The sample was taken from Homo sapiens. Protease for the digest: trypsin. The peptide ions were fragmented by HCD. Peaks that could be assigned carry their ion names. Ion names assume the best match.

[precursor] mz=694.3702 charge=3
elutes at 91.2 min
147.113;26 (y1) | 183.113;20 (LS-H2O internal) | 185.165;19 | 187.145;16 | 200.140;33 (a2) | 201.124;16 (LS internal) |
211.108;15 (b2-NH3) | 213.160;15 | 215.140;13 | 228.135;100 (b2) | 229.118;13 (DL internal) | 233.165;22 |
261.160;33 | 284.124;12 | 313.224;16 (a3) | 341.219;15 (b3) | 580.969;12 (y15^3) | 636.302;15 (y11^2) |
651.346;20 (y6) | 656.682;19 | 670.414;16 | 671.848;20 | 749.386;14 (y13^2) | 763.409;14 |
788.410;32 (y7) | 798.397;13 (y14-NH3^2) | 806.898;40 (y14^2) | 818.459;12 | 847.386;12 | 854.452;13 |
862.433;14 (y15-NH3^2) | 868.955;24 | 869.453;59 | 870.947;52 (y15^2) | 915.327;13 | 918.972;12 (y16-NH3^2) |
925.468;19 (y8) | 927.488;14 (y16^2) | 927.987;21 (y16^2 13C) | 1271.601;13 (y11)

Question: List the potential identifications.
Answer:
1. LNIKDLLSQMHHYNAGVK: 99%